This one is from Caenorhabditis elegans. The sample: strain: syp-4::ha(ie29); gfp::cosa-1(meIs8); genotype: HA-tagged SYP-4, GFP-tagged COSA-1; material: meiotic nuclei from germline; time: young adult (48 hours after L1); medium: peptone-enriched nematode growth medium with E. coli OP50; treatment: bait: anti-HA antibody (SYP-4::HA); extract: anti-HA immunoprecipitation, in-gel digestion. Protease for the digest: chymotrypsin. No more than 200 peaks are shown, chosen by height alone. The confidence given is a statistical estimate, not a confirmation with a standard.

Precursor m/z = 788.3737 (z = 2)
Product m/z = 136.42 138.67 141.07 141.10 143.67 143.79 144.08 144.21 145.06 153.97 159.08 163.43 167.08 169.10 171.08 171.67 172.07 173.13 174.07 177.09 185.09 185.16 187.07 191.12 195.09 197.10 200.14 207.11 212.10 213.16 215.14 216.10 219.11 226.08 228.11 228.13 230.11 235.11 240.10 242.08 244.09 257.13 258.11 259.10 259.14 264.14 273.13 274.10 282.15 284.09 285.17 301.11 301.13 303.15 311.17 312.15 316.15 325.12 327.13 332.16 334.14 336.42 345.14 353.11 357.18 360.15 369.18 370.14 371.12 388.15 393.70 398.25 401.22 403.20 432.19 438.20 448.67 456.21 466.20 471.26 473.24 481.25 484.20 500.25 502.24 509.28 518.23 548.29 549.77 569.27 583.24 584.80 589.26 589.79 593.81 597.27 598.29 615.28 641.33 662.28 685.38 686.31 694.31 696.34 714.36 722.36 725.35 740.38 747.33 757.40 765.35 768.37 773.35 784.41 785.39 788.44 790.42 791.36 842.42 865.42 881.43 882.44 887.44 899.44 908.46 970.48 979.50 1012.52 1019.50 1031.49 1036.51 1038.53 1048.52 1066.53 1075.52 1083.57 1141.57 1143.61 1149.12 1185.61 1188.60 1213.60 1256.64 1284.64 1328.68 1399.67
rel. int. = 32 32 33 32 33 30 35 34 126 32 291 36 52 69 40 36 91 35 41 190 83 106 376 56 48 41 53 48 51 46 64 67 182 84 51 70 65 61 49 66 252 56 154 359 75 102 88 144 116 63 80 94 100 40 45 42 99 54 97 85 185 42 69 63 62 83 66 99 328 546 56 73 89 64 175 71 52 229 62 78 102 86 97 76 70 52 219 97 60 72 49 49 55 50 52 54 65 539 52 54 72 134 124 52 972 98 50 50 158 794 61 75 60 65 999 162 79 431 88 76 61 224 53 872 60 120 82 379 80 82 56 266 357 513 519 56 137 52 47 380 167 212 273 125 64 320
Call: SGNEIGRAPPSFADAS
Certainty: confident, 99%
Could also be: none
Modified residues: none; Monoisotopic mass: 1574.7325 Da; Precursor error: +0.2 ppm; Intensity explained: 66%; Protein match: F-ATPase gamma subunit (CELE_Y69A2AR.18, Q95XJ0); Protein positions: 154-169; Termini: one end was not made by the enzyme; Order not shown by the fragments: S1-G2, G6-R7, A15-S16
What each peak is:
ion	m/z
b8	785.39
b7	714.36
a8	757.40
b4	388.15
internal PPSFAD	615.28
y11	1075.52
b11	1066.53
y8	791.36
a12	1185.61
internal AD	187.07
b3	259.10
b11-H2O	1048.52
b4-NH3	371.12
b14	1399.67
y2-H2O	159.08
a13	1256.64
a11	1038.53
internal NE	244.09
b9	882.44
internal PSFAD	518.23
b12	1213.60
y2	177.09
internal FAD	334.14
internal FA	219.11
y12	1188.60
internal ADA	258.11
y3-H2O	274.10
b2	145.06
b13	1284.64
y7	694.31
internal PPS	282.15
internal PPS-H2O	264.14
b4-H2O	370.14
b5-NH3	484.20
internal GNE	301.11
internal GN	172.07
b10-H2O++	481.25
internal PSF	332.16
internal NE-H2O	226.08
a4	360.15
internal PS	185.09
b10	979.50
internal GRA	285.17
internal PPSFA	500.25
b9-NH3	865.42
b8-NH3	768.37
internal IGRA	398.25
internal AP	169.10
y4-H2O	345.14
internal NE-CO	216.10
b3-NH3	242.08
b12-H2O++	598.29
internal PSFA	403.20
internal NEI	357.18
internal SF	235.11
y8-H2O	773.35
internal FA-CO	191.12
internal PSFADA	589.26
internal PS-H2O	167.08
b7-H2O	696.34
internal SF-CO	207.11
internal GN-CO	144.08
internal AP-CO	141.10